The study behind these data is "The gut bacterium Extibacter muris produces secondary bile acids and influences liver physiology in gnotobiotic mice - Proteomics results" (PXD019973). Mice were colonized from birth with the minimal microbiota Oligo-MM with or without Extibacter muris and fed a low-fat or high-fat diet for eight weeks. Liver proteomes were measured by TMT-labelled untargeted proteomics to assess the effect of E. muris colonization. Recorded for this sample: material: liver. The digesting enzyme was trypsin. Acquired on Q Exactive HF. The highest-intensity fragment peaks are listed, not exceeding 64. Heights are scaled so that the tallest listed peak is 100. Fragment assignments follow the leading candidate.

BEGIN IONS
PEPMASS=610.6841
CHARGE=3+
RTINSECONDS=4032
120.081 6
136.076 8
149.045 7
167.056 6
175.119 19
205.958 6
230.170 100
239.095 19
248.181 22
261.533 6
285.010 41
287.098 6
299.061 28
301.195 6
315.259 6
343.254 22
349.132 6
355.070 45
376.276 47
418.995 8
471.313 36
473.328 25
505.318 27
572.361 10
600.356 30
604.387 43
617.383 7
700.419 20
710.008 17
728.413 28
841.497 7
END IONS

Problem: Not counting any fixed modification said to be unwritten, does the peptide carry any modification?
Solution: Yes. On the peptide: a TMT 6/10/11-plex tag on the N-terminus and a TMT 6/10/11-plex tag on K12.

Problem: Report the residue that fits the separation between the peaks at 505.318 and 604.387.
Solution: Observed difference: 99.069. Matching residue: valine (V). Residue mass: 99.068.

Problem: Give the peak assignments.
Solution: 230.17 tag ion; 376.28 y(1); 604.39 y(3); 471.31 b(2); 600.36 b(3); 728.41 b(4); 505.32 y(2); 343.25 b(1); 700.42 a(4); 572.36 a(3); 841.50 b(5); 315.26 a(1); 287.10 internal GND

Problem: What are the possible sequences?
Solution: [+229.1629]-LQEQLGNDVVEK[+229.1629] (confident)

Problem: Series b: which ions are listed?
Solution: b1, b2, b3, b4 and b5.